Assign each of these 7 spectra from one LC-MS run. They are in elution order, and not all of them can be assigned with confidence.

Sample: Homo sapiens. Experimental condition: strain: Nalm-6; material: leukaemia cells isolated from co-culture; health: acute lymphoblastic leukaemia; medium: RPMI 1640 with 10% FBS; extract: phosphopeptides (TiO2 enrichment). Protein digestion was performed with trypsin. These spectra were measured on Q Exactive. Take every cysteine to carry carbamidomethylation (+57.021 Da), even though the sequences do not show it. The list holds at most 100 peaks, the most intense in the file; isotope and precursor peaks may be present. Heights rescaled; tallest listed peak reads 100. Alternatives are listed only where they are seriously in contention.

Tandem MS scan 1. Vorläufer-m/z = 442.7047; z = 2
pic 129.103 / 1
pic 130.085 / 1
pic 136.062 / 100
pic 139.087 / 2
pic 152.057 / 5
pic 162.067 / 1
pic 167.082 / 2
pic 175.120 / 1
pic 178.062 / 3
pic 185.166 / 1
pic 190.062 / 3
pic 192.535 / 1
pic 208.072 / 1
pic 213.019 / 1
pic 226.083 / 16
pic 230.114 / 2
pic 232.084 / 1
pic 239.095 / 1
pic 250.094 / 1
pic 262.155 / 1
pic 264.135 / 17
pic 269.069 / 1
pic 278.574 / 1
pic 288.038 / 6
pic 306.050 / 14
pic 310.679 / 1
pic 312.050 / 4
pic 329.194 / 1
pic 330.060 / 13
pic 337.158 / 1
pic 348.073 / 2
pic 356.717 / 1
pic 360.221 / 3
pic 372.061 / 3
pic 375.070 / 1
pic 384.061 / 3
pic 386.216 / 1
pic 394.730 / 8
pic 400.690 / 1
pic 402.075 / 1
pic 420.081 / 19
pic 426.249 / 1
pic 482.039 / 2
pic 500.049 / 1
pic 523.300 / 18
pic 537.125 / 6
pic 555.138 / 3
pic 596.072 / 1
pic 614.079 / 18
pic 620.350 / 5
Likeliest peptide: PS(+79.97)PPPPGR
Assignment confidence: 75%
Runners-up: another sequence or form, probability 25%
Measured neutral mass: 883.395 Da
What each peak is: 167.082: b2-98, 175.120: y1, 262.155: y5(2+), 264.135: b3-98, 310.679: y6(2+), 329.194: y3, 426.249: y4, 523.300: y5, 620.350: y6

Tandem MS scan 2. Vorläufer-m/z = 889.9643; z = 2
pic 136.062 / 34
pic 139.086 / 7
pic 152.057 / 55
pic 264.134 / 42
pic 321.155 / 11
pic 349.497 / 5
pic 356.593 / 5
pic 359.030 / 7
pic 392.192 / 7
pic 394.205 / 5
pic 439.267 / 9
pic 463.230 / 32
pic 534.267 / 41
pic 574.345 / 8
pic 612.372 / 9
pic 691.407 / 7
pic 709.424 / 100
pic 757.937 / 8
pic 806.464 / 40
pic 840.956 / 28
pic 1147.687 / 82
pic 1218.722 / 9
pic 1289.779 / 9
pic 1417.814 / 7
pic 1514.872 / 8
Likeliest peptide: unassigned
Measured neutral mass: 1777.914 Da

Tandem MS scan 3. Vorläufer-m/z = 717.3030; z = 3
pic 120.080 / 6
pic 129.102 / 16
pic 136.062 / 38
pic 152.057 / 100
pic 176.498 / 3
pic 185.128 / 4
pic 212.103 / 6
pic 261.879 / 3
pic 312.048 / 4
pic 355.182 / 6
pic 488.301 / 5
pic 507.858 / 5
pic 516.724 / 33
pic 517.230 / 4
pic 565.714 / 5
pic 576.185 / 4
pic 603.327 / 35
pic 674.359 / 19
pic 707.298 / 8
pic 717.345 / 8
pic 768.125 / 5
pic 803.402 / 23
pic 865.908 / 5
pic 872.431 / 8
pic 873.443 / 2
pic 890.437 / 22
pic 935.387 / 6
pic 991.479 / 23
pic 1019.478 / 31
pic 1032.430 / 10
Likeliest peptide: RIAFDAESEPNNSSGS(+79.97)MEK selected as M+1
Assignment confidence: 35%
Runners-up: RIAFDAESEPNNSS(+79.97)GSMEK selected as M+1, probability 25%; RIAFDAESEPNNS(+79.97)SGSMEK selected as M+1, probability 25%
Positional isomers that this scan does not fully resolve.
From protein: Engulfment and cell motility protein 1 (ELMO1, Q92556) | Species: Homo sapiens | Measured neutral mass: 2148.887 Da (M+1 peak)
What each peak is (best match): 120.080: imm. F, 129.102: y1-18, 185.128: int. IA, 212.103: int. PN, 488.301: b4, 516.724: y10-98(2+), 517.230: y10-98(2+) iso1, 565.714: y10(2+), 603.327: b5, 674.359: b6, 707.298: y7-98, 803.402: b7, 872.431: b8-18, 873.443: b8-18 iso1, 890.437: b8, 935.387: y9-98, 991.479: a9, 1019.478: b9, 1032.430: y10-98

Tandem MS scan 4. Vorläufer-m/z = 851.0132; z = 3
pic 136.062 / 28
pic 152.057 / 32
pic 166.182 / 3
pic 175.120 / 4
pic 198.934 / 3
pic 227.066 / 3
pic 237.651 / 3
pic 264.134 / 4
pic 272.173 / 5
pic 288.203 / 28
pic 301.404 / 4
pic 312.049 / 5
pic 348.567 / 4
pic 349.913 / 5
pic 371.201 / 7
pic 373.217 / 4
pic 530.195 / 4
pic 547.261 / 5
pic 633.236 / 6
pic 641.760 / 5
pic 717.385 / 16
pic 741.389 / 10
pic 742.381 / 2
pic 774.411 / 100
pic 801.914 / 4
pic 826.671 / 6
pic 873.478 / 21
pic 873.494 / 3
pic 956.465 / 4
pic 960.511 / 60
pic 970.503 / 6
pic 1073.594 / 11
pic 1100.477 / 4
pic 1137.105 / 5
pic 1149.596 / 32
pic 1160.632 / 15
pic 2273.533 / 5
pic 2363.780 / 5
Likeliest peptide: KRTS(+79.97)S(+79.97)TCS(+79.97)NESLSVGGTSVTPR
Assignment confidence: 15%
Runners-up: KRTS(+79.97)ST(+79.97)CS(+79.97)NESLSVGGTSVTPR, probability 10%; KRT(+79.97)SS(+79.97)TCS(+79.97)NESLSVGGTSVTPR, probability 10%; KRTSS(+79.97)T(+79.97)CS(+79.97)NESLSVGGTSVTPR, probability 10%; another sequence or form, probability 55%
Positional isomers that this scan does not fully resolve.
Measured neutral mass: 2550.018 Da
What each peak is (best match): 175.120: y1, 272.173: y2, 373.217: y3, 717.385: y7, 774.411: y8, 873.478: y9, 960.511: y10, 1073.594: y11, 1160.632: y12

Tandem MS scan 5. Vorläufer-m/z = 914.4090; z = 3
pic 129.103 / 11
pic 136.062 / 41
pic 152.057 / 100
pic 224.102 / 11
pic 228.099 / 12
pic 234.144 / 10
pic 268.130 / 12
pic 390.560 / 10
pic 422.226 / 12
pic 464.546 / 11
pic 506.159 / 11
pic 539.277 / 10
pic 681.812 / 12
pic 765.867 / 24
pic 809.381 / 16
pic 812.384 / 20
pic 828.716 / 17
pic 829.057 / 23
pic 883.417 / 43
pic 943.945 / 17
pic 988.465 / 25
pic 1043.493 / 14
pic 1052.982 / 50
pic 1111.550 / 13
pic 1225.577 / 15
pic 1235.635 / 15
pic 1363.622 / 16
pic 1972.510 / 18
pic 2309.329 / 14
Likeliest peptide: SAS(+79.97)PTIEAQGTSPAHDNIAFQDSTSK selected as M+1
Assignment confidence: 65%
Runners-up: S(+79.97)ASPTIEAQGTSPAHDNIAFQDSTSK selected as M+1, probability 15%; SASPTIEAQGT(+79.97)SPAHDNIAFQDSTSK selected as M+1, probability 5%; another sequence or form, probability 15%
Positional isomers that this scan does not fully resolve.
From protein: Inositol 1,4,5-triphosphate receptor associated 2 (IRAG2, Q12912) | Species: Homo sapiens | Measured neutral mass: 2740.205 Da (M+1 peak)
What each peak is (best match): 129.103: y1-18, 228.099: b3-98, 234.144: y2, 422.226: y4, 506.159: b5-18, 539.277: b6-98, 681.812: y12(2+), 765.867: y14(2+), 809.381: y15(2+), 812.384: y7, 883.417: y8, 943.945: y18-17(2+), 1043.493: y20-18(2+), 1225.577: y11

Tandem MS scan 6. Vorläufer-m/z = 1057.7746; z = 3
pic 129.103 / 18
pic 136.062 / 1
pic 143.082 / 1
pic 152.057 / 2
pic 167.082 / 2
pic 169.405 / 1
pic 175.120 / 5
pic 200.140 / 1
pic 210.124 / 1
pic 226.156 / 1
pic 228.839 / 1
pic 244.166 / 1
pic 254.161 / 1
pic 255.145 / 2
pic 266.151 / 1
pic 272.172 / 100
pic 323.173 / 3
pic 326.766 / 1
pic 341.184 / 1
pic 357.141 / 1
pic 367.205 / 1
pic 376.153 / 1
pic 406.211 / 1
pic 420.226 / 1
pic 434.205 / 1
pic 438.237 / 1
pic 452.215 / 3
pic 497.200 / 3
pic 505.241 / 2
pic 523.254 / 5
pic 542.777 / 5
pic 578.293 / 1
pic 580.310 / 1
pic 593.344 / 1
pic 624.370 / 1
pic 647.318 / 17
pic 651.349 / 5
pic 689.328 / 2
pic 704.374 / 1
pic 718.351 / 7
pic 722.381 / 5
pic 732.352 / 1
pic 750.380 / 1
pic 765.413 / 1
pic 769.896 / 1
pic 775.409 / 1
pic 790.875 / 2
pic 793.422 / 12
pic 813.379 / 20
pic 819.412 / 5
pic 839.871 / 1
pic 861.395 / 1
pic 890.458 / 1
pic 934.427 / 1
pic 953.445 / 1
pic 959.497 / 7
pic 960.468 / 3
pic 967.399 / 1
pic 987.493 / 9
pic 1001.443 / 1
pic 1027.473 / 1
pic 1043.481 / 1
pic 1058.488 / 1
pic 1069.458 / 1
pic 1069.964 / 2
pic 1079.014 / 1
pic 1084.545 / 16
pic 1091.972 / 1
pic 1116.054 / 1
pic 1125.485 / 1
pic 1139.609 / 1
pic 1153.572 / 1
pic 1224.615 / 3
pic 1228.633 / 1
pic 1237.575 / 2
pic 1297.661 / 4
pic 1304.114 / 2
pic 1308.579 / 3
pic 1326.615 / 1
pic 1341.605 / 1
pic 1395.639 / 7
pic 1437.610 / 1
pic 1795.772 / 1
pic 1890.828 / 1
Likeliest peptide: AAKPGPAEAPS(+79.97)PTAS(+79.97)PSGDAS(+79.97)PPATAPYDPR
Assignment confidence: 85%
Runners-up: another sequence or form, probability 15%
Modifications: phosphorylation on S11, phosphorylation on S15 and phosphorylation on S21 | From protein: Zinc finger CCCH domain-containing protein 4 (ZC3H4, Q9UPT8) | Species: Homo sapiens | Measured neutral mass: 3170.302 Da | Stretches of unproven order: K3-A7, P10-A14, S15-G18, D19-S21, P23-T25, P27-D29
What each peak is: 143.082: b2, 175.120: y1, 200.140: int. AK, 226.156: int. KP, 254.161: y2-18, 255.145: y2-17, 266.151: int. PPA, 272.172: y2, 323.173: int. PGPA, 341.184: int. PATA, 357.141: int. PSGD, 376.153: int. PYD, 438.237: int. PPATA, 452.215: int. PGPAE, 523.254: int. PGPAEA, 542.777: y10(2+), 593.344: b7, 647.318: y5, 704.374: b8-18, 718.351: y6, 722.381: b8, 775.409: b9-18, 790.875: y16-98(2+), 793.422: b9, 959.497: b11-98, 987.493: y9, 1084.545: y10, 1153.572: y11-98, 1224.615: y12-98, 1228.633: b14-98, 1237.575: b13-18, 1326.615: b14, 1395.639: b15-98, 1437.610: y13

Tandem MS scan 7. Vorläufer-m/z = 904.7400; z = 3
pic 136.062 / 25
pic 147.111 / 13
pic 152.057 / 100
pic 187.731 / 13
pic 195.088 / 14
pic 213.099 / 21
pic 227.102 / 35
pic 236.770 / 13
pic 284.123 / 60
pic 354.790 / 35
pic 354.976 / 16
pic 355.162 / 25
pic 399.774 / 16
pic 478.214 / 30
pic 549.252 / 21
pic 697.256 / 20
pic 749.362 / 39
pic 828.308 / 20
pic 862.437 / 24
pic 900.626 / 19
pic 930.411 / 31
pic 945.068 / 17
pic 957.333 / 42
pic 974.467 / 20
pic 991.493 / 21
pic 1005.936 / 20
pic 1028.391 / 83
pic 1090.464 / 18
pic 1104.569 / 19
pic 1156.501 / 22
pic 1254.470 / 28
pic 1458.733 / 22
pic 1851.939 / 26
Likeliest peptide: RGSTS(+79.97)GAMEAPEPGEALELSLAGAHGH
Assignment confidence: 35%
Runners-up: RGS(+79.97)TSGAMEAPEPGEALELSLAGAHGH, probability 35%; RGST(+79.97)SGAMEAPEPGEALELSLAGAHGH, probability 20%
Positional isomers that this scan does not fully resolve.
From protein: INO80 complex subunit B (INO80B, Q9C086) | Species: Homo sapiens | Measured neutral mass: 2711.198 Da
What each peak is (best match): 195.088: y2-18, 213.099: y2, 227.102: int. PE, 284.123: int. EPG, 355.162: int. PGEA, 478.214: y5, 549.252: y6, 697.256: b7, 749.362: y8, 828.308: b8, 862.437: y9, 930.411: b10-98, 957.333: b9, 991.493: y10, 1028.391: b10, 1104.569: y11, 1156.501: b12-98, 1254.470: b12, 1458.733: y15